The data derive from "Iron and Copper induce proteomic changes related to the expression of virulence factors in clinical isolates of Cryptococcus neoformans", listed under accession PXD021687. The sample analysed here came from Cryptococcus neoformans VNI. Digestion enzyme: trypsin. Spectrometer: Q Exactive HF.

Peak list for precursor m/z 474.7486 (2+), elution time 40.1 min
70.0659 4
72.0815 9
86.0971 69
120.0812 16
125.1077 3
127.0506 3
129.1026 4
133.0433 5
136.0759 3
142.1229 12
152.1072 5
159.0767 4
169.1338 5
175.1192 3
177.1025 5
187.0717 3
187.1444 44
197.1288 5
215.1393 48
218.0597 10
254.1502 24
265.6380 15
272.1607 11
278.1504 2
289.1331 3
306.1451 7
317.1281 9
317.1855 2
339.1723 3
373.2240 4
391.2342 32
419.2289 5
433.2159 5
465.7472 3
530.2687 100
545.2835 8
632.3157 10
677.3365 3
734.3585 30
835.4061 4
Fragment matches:
Imm-P 70.0659
Imm-L/I 86.0971
Imm-F 120.0812
TG internal 159.0767
y1 175.1192
a2 187.1444
b2-H2O 197.1288
b2 215.1393
b3-H2O 254.1502
y5^2+ 265.6380
b3 272.1607
TGF internal 306.1451
y6^2+ 339.1723
a4 391.2342
b4 419.2289
y4 433.2159
p-H2O^2+ 465.7472
y5 530.2687
y6 677.3365
y7 734.3585
y8 835.4061
What it could be:
* LTGFPGNSR (confidence 99%)
Bonds covered: 6 of 8; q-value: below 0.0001; Source protein: Elongation factor 1-gamma (CNAG_00417, J9VLI9); Organism: Cryptococcus neoformans